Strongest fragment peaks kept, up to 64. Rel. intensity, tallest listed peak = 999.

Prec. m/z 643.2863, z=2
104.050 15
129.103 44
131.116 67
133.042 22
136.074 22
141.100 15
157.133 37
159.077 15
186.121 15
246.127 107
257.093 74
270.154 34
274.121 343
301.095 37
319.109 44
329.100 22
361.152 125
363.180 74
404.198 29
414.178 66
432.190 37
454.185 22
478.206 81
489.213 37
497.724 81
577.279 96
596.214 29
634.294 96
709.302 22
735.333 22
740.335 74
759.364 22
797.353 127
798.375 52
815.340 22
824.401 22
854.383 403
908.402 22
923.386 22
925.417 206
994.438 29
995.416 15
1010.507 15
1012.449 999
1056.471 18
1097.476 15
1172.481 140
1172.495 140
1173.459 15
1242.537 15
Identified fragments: 363.180 -> y3 +MGR, 478.206 -> y4 +D, 577.279 -> y5 +V, 740.335 -> y6 +Y, 797.353 -> y7 +G, 854.383 -> y8 +G, 925.417 -> y9 +A, 1012.449 -> y10 +S, 1172.481 -> y11 +C[+57.0215], 274.121 -> b2 +IC[+57.0215], 361.152 -> b3 +S, 432.190 -> b4 +A, 489.213 -> b5 +G, 709.302 -> b7 +GY, 923.386 -> b9 +VD, 908.402 -> y9-NH3, 994.438 -> y10-H2O, 995.416 -> y10-NH3, 497.724 -> y10-H2O++, 414.178 -> b4-H2O, 246.127 -> a2, 404.198 -> a4, 159.077 -> int(SA), 104.050 -> imm(M), 133.042 -> imm(C(cam)), 136.074 -> imm(Y)
Hits:
1. IC[+57.0215]SAGGYVDMGR: 0.99
Chemical formula: C52H84N16O18S2; Monoisotopic mass: 1284.5591 Da; Share of listed intensity explained: 78%; Bonds covered: 9 of 11; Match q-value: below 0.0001; Order not fixed by the main ion series: M10-R12

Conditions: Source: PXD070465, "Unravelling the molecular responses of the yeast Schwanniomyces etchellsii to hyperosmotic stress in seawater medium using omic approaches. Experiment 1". Schwanniomyces etchellsii was grown in freshwater-based (YPD) or seawater-based (SW-YPD) medium and sampled at different growth stages. Proteomes were compared to find molecular features behind its halotolerance. The sample: organism: Schwanniomyces etchellsii; strain: CECT 11406; material: yeast cells. The peptides result from digestion with trypsin. Run on TripleTOF 6600+.